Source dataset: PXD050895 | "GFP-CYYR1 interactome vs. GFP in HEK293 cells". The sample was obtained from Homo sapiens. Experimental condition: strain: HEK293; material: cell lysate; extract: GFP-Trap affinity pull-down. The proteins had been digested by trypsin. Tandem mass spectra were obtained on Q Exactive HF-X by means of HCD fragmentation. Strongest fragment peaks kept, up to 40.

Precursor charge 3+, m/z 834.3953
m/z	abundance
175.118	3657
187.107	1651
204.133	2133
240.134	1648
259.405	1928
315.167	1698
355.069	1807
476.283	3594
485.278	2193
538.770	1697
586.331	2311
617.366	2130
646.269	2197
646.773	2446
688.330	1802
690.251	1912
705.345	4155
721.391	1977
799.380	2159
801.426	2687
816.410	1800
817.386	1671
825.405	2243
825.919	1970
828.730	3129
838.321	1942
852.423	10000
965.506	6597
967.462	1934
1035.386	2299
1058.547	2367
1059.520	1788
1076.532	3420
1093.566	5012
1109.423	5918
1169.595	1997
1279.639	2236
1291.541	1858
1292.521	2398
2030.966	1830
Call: EMEHYFSQGLSVQLFNDGSKGK (confidence 90%)
Mass error: -2.1 ppm; Matched intensity: 61%; Cleavages seen: 9 of 21; Source protein: Phosphoacetylglucosamine mutase (PGM3, O95394); Species: Homo sapiens; Residues whose order the peaks leave open: E1-Y5, F6-G9, S11-V12, N16-D17, G18-K20, G21-K22
Explained peaks:
* 852.423 = y8
* 965.506 = y9
* 1109.423 = b9
* 1093.566 = y10
* 705.345 = y7
* 476.283 = y5
* 1076.532 = y10-NH3
* 828.730 = precursor-NH3+++
* 646.773 = b11-NH3++
* 1292.521 = b11-NH3
* 1035.386 = b8-NH3
* 1279.639 = y12
* 646.269 = b11-H2O++
* 204.133 = y2
* 690.251 = b5
* 1291.541 = b11-H2O
* 688.330 = y7-NH3
* 315.167 = internal-SVQ
* 538.770 = y10-NH3++
* 187.107 = y2-NH3